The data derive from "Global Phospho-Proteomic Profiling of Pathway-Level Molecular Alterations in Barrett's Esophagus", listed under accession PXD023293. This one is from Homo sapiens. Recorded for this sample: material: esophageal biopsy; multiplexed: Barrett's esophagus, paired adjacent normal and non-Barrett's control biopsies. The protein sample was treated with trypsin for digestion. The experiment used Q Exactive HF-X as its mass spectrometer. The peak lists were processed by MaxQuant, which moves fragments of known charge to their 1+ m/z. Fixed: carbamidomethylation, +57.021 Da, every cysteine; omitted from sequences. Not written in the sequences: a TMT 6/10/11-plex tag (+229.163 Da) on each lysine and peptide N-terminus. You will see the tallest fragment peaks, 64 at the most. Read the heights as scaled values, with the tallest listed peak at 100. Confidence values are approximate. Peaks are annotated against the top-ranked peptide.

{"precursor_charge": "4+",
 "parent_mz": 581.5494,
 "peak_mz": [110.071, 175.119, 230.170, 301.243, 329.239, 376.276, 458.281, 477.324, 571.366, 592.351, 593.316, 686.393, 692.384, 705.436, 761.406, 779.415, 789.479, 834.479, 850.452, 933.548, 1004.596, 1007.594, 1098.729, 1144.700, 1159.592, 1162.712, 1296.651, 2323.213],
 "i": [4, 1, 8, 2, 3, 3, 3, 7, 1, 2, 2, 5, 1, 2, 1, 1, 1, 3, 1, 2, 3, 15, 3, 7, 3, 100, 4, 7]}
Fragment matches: y1 +R at 175.119, y4 +QKE at 789.479, b3 +DFT at 593.316, b4 +V at 692.384, b5 +S at 779.415, b6 +A at 850.452, y8-CH4SO at 1159.592, y9-CH4SO at 1296.651, b5-H2O at 761.406, imm(H) at 110.071, whole tag at 230.170
Sequence: DFTVSALHGDM[+15.9949]DQKER
Estimated confidence: 90%
Elemental formula: C93[13C]8H161N25[15N]2O33S
Calculated monoisotopic mass: 2322.1680 Da
Precursor error: +0.2 ppm
Share of listed intensity explained: 14%
Backbone bonds with an ion: 6 of 15
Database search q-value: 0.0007
Precursor neutral mass: 2322.168 Da
Order taken from the database: D1-T3, L7-D12, Q13-E15